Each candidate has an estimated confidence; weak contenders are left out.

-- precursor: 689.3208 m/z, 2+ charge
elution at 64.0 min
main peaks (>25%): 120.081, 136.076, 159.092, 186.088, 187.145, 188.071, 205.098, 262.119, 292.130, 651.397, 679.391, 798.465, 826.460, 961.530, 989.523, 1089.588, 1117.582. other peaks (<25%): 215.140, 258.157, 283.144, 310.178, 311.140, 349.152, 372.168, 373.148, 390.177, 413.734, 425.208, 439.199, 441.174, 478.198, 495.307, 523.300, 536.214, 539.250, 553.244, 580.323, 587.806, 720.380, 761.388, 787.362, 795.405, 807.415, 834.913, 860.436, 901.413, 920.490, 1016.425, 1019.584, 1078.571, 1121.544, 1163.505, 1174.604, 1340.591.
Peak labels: 310.178: y2 +YK | 425.208: y3 +D | 539.250: y4 +N | 787.362: y6 +TF | 901.413: y7 +N | 1016.425: y8 +D | 1163.505: y9 +F | 215.140: b2 +TL | 187.145: a2 | 478.198: int(FDNT) | 120.081: imm(F) | 136.076: imm(Y)
Best candidate: TLFDNTFNDYK [0.99]
Modified residues: none
Theoretical neutral mass: 1376.6248 Da
Mass error: +1.6 ppm
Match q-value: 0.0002
Stretches of unproven order: T1-L2, T6-F7, Y10-K11

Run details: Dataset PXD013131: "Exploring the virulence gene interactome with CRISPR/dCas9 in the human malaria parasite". Derived from Plasmodium falciparum 3D7. Sample conditions: strain: 3D7. The sample was digested using trypsin. Tandem mass spectra were obtained on Q Exactive HF-X by means of HCD fragmentation.